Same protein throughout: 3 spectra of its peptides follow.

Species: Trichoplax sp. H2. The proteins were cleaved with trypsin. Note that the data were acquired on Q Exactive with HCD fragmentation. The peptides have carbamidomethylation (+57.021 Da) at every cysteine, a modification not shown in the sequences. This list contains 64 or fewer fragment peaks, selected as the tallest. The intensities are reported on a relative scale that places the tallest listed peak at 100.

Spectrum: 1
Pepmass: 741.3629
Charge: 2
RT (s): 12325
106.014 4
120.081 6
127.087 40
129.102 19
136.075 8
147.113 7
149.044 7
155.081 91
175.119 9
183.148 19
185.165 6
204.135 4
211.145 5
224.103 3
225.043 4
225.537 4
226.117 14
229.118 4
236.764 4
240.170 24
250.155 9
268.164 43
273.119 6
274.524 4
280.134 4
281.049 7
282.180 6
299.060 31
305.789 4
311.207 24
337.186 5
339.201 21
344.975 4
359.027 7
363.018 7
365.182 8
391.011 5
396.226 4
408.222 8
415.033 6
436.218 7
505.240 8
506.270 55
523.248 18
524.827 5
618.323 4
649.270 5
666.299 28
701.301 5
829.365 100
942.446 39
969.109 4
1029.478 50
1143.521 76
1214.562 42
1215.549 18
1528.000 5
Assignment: GPLANSIYCPSFR
Confidence: confident, 99%
Peak labels:
- 120.081: Imm-F
- 127.087: a2
- 136.075: Imm-Y
- 155.081: b2
- 175.119: y1
- 183.148: internal PL-CO
- 211.145: internal PL
- 240.170: a3
- 250.155: b3-H2O
- 268.164: b3
- 273.119: internal ANS
- 282.180: internal PLA
- 311.207: a4
- 339.201: b4
- 396.226: internal PLAN
- 436.218: b5-NH3
- 506.270: y4
- 523.248: b6-NH3
- 649.270: y5-NH3
- 666.299: y5
- 829.365: y6
- 942.446: y7
- 1029.478: y8
- 1143.521: y9
- 1214.562: y10

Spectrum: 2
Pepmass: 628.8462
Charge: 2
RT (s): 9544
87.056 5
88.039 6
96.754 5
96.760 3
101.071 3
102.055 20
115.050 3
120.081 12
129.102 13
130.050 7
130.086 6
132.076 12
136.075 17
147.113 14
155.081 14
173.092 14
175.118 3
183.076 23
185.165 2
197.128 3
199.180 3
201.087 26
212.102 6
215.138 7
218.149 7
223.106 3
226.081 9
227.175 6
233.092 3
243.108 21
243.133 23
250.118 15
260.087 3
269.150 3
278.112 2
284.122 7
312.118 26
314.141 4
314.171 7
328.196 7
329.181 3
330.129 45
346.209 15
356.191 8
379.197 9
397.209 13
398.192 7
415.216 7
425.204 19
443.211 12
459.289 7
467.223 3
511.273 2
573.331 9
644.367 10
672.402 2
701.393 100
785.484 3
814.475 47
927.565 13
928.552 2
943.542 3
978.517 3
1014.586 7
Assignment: EAELLGANLQAK
Confidence: confident, 99%
Peak labels:
- 87.056: Imm-N
- 101.071: Imm-Q
- 102.055: a1
- 129.102: y1-H2O
- 130.086: y1-NH3
- 147.113: y1
- 173.092: a2
- 183.076: b2-H2O
- 199.180: internal LL-CO
- 201.087: b2
- 215.138: internal EL-CO
- 218.149: y2
- 227.175: internal LL
- 243.108: internal GAN
- 243.133: internal EL
- 312.118: b3-H2O
- 314.171: y6-NH3++
- 328.196: y3-H2O
- 329.181: y3-NH3
- 330.129: b3
- 346.209: y3
- 356.191: internal NLQ
- 415.216: a4
- 425.204: b4-H2O
- 443.211: b4
- 459.289: y4
- 573.331: y5
- 644.367: y6
- 701.393: y7
- 814.475: y8
- 927.565: y9

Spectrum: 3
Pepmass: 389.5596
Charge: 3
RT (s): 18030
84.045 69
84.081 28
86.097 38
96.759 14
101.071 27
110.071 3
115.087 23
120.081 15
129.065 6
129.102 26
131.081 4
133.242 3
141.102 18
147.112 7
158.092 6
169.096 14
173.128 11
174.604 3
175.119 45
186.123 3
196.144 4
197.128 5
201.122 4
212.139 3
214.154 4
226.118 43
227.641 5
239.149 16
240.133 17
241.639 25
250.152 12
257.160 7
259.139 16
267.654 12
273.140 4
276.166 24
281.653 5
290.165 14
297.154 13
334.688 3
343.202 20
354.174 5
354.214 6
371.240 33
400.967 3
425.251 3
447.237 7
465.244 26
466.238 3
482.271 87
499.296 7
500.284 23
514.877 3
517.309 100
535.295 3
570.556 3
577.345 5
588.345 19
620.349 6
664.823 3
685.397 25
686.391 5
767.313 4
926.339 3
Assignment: KQPQPAQITR
Confidence: confident, 99%
Peak labels:
- 84.045: Imm-Q-NH3
- 84.081: Imm-K-NH3
- 86.097: Imm-L/I
- 101.071: Imm-Q
- 120.081: b2-H2O++
- 158.092: y1-NH3
- 169.096: b3-NH3++
- 175.119: y1
- 186.123: y3-H2O++
- 226.118: internal QP
- 239.149: b2-H2O
- 240.133: b2-NH3
- 241.639: b4++
- 250.152: y4-H2O++
- 257.160: b2
- 259.139: y2-NH3
- 276.166: y2
- 281.653: b5-NH3++
- 290.165: b5++
- 297.154: internal QPA
- 334.688: y6-NH3++
- 343.202: y6++
- 354.174: internal QPQ
- 354.214: b3
- 371.240: y3-H2O
- 465.244: b4-NH3
- 482.271: b4
- 499.296: y4-H2O
- 500.284: y4-NH3
- 517.309: y4
- 588.345: y5
- 685.397: y6

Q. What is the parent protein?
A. Peptidase M16 N-terminal domain-containing protein (TRIADDRAFT_53663, B3RPU3, Trichoplax adhaerens).

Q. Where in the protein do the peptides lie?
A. KQPQPAQITR (102-111), EAELLGANLQAK (171-182), GPLANSIYCPSFR (287-299).

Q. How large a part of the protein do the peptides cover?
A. Covered residues: 35/555 (6%).